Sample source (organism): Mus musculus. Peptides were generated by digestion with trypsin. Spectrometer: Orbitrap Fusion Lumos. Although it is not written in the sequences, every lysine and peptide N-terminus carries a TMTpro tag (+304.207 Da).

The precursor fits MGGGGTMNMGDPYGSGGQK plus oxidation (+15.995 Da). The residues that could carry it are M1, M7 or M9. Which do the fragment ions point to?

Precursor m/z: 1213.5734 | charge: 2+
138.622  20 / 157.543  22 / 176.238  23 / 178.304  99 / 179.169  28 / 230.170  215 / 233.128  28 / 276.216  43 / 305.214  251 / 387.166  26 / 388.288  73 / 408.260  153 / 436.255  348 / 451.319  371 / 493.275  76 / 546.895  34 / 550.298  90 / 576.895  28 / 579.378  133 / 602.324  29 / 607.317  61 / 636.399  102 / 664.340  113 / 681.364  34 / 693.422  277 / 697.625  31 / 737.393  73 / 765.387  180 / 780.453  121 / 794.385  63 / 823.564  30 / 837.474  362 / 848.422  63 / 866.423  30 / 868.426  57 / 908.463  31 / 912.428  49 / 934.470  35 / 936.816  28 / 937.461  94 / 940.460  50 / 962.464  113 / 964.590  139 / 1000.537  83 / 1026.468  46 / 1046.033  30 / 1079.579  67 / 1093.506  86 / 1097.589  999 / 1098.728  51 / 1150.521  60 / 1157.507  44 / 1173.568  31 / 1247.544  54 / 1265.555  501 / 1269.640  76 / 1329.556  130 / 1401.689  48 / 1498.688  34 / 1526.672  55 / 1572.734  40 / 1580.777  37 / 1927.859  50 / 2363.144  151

The modified residue is M7: MGGGGTM[Oxidation]NMGDPYGSGGQK. The modification must be on M7, not on M9, to fit b7 at 912.428 and b8 at 1026.468. Placement on M7 fits b1 at 436.255, b5 at 664.340 and b6 at 765.387; placement on M1 does not.

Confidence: confident, 99%
Annotated peaks: 451.319 is y1 | 579.378 is y2 | 636.399 is y3 | 693.422 is y4 | 780.453 is y5 | 837.474 is y6 | 1000.537 is y7 | 1097.589 is y8 | 1269.640 is y10 | 436.255 is b1 | 493.275 is b2 | 550.298 is b3 | 607.317 is b4 | 664.340 is b5 | 765.387 is b6 | 912.428 is b7 | 1026.468 is b8 | 1157.507 is b9 | 1329.556 is b11 | 1079.579 is y8-H2O | 848.422 is b7-CH4SO | 962.464 is b8-CH4SO | 1093.506 is b9-CH4SO | 1265.555 is b11-CH4SO | 408.260 is a1 | 737.393 is a6 | 305.214 is cleaved tag